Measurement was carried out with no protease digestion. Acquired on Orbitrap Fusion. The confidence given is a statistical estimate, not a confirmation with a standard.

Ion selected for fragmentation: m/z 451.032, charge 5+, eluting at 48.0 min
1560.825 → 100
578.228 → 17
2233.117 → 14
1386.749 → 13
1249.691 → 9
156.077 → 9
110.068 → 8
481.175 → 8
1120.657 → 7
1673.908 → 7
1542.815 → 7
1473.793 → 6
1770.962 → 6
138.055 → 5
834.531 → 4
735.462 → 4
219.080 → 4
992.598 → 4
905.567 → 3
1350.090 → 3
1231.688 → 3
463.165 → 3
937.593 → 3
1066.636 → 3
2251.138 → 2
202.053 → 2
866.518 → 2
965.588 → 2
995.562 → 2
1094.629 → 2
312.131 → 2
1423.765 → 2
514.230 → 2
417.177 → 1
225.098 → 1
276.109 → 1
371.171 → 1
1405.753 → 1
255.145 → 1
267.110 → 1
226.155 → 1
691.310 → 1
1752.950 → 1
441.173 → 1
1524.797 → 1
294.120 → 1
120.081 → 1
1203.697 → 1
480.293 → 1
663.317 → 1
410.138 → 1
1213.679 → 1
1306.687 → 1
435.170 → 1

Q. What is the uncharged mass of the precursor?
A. Result 2250.124 Da; calc: (m/z − 1.00728) × 5.

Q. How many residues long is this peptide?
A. Number of residues: 21.

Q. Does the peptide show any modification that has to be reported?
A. Yes. To report: oxidation on M2.

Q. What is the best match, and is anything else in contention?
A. AM[Oxidation]FDPLSSHEGASAVVRPKVH
P(correct): 0.99

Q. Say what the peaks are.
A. 156.077 is y1 | 255.145 is y2 | 480.293 is y4 | 735.462 is y6 | 834.531 is y7 | 905.567 is y8 | 992.598 is y9 | 1120.657 is y11 | 1249.691 is y12 | 1386.749 is y13 | 1473.793 is y14 | 1560.825 is y15 | 1673.908 is y16 | 1770.962 is y17 | 219.080 is b2 | 481.175 is b4 | 578.228 is b5 | 691.310 is b6 | 1231.688 is y12-H2O | 1542.815 is y15-H2O | 1752.950 is y17-H2O | 417.177 is b4-CH4SO | 463.165 is b4-H2O | 514.230 is b5-CH4SO | 663.317 is a6 | 2251.138 is parent | 225.098 is internal-SH | 226.155 is internal-PK | 267.110 is internal-HE | 294.120 is internal-SSH-H2O | 312.131 is internal-SSH | 410.138 is internal-M[Oxidation]FD | 441.173 is internal-SSHE | 120.081 is imm(F)

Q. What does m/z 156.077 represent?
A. mz=156.077; ion=y1; description=the last residue (H), charge 1+

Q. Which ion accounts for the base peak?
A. m/z 1560.825 is labelled y15, which refers to the last 15 residues (SSHEGASAVVRPKVH), charge 1+.

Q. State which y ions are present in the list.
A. y1, y2, y4, y6, y7, y8, y9, y11, y12, y13, y14, y15, y16 and y17.

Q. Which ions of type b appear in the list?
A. b2, b4, b5 and b6.